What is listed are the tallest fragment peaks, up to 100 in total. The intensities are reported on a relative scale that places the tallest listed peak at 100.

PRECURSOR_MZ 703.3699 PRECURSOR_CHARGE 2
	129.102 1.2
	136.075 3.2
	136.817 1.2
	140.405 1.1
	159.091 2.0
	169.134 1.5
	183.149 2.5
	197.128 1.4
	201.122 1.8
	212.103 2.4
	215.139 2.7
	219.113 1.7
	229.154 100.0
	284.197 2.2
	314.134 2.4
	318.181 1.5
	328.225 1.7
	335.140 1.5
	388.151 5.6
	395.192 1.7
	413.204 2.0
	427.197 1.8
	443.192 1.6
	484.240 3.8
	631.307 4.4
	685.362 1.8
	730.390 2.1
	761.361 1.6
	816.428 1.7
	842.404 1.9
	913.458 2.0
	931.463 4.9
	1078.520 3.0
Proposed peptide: IGYNPDTVAFVPI (likely, 70%)
Neutral mass: 1404.725 Da
Assignments: 136.075 Y immonium | 169.134 VP-CO internal | 197.128 VP internal | 201.122 TV internal | 212.103 NP internal | 219.113 AF internal | 229.154 y(2) | 314.134 PDT internal | 318.181 VAF internal | 328.225 y(3) | 413.204 PDTV internal | 484.240 PDTVA internal | 761.361 b(7) | 842.404 b(8)-H2O | 913.458 b(9)-H2O | 931.463 b(9) | 1078.520 b(10)

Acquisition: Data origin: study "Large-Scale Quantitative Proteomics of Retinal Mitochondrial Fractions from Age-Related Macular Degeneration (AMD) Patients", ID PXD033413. Sampled organism(s): Homo sapiens. Conditions of this sample: material: retinal pigment epithelium, organelle-enriched fraction; clinical group: early AMD (Minnesota Grading System stage 2). The proteins were cleaved with trypsin. Source instrument: Orbitrap Fusion Lumos.